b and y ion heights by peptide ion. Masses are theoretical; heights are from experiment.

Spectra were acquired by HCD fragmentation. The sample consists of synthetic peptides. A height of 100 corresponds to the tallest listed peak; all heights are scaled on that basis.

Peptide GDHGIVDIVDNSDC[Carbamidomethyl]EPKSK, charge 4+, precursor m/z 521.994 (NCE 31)
-----
147.113  11 <y1>
234.145  24 <y2>
290.148  2 <b6^2>
310.115  9 <b3>
347.661  9 <b7^2>
362.240  3 <y3>
367.136  16 <b4>
374.687  9 <y6^2>
404.203  10 <b8^2>
432.200  4 <y7^2>
453.738  1 <b9^2>
459.293  50 <y4>
475.716  18 <y8^2>
480.220  31 <b5>
532.737  33 <y9^2>
579.289  21 <b6>
588.335  6 <y5>
590.251  82 <y10^2>
639.785  38 <y11^2>
694.315  100 <b7>
696.327  11 <y12^2>
748.366  23 <y6>
807.400  74 <b8>
863.393  22 <y7>
906.468  2 <b9>
950.425  22 <y8>
1064.468  5 <y9>
1179.495  5 <y10>
-----

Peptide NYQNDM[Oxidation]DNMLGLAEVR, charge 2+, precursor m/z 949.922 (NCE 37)
-----
175.119  73 <y1>
274.187  76 <y2>
278.114  21 <b2>
403.230  21 <y3>
406.172  19 <b3>
474.267  51 <y4>
587.351  24 <y5>
644.373  100 <y6>
757.457  58 <y7>
888.497  24 <y8>
1002.540  50 <y9>
1117.567  43 <y10>
-----

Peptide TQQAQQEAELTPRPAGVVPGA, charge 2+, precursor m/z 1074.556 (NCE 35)
-----
147.076  3 <y2>
230.114  76 <b2>
244.129  100 <y3>
343.198  9 <y4>
358.172  40 <b3>
429.209  25 <b4>
557.268  7 <b5>
667.377  3 <y8>
685.326  4 <b6>
814.369  2 <b7>
823.478  3 <y9>
885.406  1 <b8>
920.531  66 <y10>
1021.579  34 <y11>
1134.663  27 <y12>
1263.706  20 <y13>
1334.743  32 <y14>
1463.785  23 <y15>
1591.844  15 <y16>
1719.902  6 <y17>
1790.940  7 <y18>
1805.914  1 <b17>
1904.982  1 <b18>
-----